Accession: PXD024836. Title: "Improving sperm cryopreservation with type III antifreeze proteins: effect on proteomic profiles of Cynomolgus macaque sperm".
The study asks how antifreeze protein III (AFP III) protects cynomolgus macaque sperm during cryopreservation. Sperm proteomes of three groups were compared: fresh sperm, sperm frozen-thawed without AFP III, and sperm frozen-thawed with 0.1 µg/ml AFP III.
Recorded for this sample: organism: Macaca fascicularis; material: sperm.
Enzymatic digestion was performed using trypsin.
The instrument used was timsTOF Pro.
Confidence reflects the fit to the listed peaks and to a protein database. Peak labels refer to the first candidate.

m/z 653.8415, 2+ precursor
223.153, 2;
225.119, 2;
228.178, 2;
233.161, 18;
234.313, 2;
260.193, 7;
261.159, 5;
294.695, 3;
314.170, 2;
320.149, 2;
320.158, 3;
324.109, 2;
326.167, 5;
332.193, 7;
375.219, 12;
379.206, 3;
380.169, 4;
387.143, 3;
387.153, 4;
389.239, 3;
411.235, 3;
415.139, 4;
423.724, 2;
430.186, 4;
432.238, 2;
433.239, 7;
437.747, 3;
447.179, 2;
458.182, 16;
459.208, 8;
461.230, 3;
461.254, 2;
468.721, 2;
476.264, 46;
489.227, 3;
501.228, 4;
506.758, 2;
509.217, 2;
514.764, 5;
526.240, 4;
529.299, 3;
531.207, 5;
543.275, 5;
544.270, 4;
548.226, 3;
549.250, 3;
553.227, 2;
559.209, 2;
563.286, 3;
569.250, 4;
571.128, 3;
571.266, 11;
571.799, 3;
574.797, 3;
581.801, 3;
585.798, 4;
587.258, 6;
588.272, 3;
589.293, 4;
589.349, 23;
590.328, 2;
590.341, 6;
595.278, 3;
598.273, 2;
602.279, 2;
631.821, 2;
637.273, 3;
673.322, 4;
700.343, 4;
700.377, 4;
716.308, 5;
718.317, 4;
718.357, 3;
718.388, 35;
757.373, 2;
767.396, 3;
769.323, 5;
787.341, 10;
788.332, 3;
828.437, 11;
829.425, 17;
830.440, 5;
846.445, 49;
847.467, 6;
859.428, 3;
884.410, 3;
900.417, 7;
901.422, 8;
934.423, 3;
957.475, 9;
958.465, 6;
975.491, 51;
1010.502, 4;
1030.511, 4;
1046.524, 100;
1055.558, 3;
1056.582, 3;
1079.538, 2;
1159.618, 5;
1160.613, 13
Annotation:
260.193	y2 +LK
375.219	y3 +D
476.264	y4 +T
589.349	y5 +I
718.388	y6 +E
846.445	y7 +Q
423.724	y7²⁺
975.491	y8 +E
1046.524	y9 +A
1159.618	y10 +L
261.159	b2 +FL
332.193	b3 +A
461.230	b4 +E
589.293	b5 +Q
700.377	y6-H2O
828.437	y7-H2O
829.425	y7-NH3
957.475	y8-H2O
958.465	y8-NH3
514.764	y9-H2O²⁺
571.799	y10-NH3²⁺
233.161	a2
433.239	a4
314.170	internal LAE
387.143	internal EQE
458.182	internal AEQE
Top candidate: FLAEQEITDLK (secure)
Mods: none
Formula: C59H95N13O20
Precursor mass error: -10.1 ppm
Explained intensity: 62%
Bond coverage: 9 of 10
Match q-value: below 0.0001
Neutral mass: 1305.668 Da
Order not shown by the fragments: L10-K11